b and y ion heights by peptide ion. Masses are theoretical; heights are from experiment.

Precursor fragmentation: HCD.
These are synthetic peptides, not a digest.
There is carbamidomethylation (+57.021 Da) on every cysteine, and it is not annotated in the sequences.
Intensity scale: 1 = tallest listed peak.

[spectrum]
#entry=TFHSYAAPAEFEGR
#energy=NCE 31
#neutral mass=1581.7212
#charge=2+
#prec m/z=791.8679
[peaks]
175.119 [0.10] (y1)
232.140 [0.21] (y2)
249.123 [0.03] (b2)
361.183 [0.05] (y3)
386.182 [0.85] (b3)
473.214 [0.33] (b4)
508.251 [0.16] (y4)
636.278 [0.09] (b5)
637.294 [0.05] (y5)
667.810 [0.57] (y12^2+)
707.315 [0.19] (b6)
708.331 [0.12] (y6)
741.344 [0.02] (y13^2+)
778.352 [0.15] (b7)
805.384 [0.98] (y7)
876.421 [0.57] (y8)
947.458 [0.70] (y9)
1075.484 [0.02] (b10)
1110.521 [0.63] (y10)
1197.553 [1.00] (y11)
1334.612 [0.08] (y12)
1351.595 [0.02] (b12)

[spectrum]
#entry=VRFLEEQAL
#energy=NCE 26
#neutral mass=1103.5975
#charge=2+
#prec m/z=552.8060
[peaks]
132.102 [0.32] (y1)
203.139 [0.44] (y2)
256.177 [0.08] (b2)
323.190 [0.02] (b5^2+)
331.198 [0.04] (y3)
387.711 [0.20] (b6^2+)
403.245 [0.02] (b3)
451.740 [0.42] (b7^2+)
460.240 [0.02] (y4)
487.259 [0.30] (b8^2+)
516.329 [0.19] (b4)
645.372 [0.38] (b5)
774.414 [0.43] (b6)
902.473 [1.00] (b7)
973.510 [0.56] (b8)

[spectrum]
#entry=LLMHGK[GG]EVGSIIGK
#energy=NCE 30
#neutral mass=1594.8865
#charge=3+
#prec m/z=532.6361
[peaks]
147.113 [0.25] (y1)
204.134 [0.45] (y2)
227.175 [0.43] (b2)
317.218 [0.28] (y3)
337.216 [0.09] (y7^2+)
397.721 [0.15] (b6^2+)
462.242 [0.15] (b7^2+)
495.275 [0.09] (b4)
511.776 [0.09] (b8^2+)
517.334 [0.08] (y5)
540.287 [0.07] (b9^2+)
551.317 [0.10] (y10^2+)
574.356 [0.83] (y6)
619.846 [0.52] (y11^2+)
673.424 [0.30] (y7)
685.366 [1.00] (y12^2+)
741.909 [0.92] (y13^2+)
802.467 [0.19] (y8)
923.477 [0.13] (b7)
1101.626 [0.17] (y10)
1166.599 [0.09] (b10)

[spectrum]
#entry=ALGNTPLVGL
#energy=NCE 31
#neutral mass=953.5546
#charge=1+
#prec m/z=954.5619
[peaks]
185.128 [0.07] (b2)
288.192 [0.17] (y3)
356.193 [0.07] (b4)
457.241 [0.29] (b5)
498.329 [1.00] (y5)
667.377 [0.09] (b7)
766.446 [0.10] (b8)

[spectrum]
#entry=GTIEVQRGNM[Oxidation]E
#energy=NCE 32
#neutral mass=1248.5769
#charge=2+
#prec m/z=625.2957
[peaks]
148.060 [0.04] (y1)
159.076 [0.12] (b2)
272.160 [0.10] (b3)
295.096 [0.19] (y2)
401.203 [0.19] (b4)
622.261 [0.22] (y5)
750.320 [0.72] (y6)
784.431 [0.15] (b7)
841.453 [0.08] (b8)
849.388 [0.85] (y7)
955.496 [0.16] (b9)
978.431 [1.00] (y8)
1091.515 [0.12] (y9)

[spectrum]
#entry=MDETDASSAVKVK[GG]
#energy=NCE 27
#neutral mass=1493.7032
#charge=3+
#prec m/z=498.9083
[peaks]
131.081 [0.08] (y1^2+)
247.075 [0.48] (b2)
261.156 [0.28] (y1)
294.197 [0.06] (y4^2+)
329.716 [0.08] (y5^2+)
360.224 [0.30] (y2)
373.232 [0.11] (y6^2+)
376.117 [0.16] (b3)
416.748 [0.05] (y7^2+)
477.165 [0.05] (b4)
488.319 [0.70] (y3)
509.780 [0.02] (y9^2+)
560.304 [0.06] (y10^2+)
587.388 [1.00] (y4)
592.192 [0.34] (b5)
617.785 [0.02] (b12^2+)
624.825 [0.04] (y11^2+)
658.425 [0.63] (y5)
663.229 [0.24] (b6)
682.339 [0.13] (y12^2+)
745.457 [0.55] (y6)
750.261 [0.06] (b7)
832.489 [0.32] (y7)
837.293 [0.06] (b8)
903.526 [0.12] (y8)
908.330 [0.03] (b9)
1018.553 [0.07] (y9)
1119.600 [0.04] (y10)

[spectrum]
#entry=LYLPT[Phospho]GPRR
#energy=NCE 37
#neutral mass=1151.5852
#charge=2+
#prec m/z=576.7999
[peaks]
175.119 [0.34] (y1)
243.151 [0.08] (y4^2+)
277.155 [1.00] (b2)
390.239 [0.19] (b3)
428.273 [0.04] (y3)
485.294 [0.22] (y4)
763.361 [0.09] (y6)
876.445 [0.03] (y7)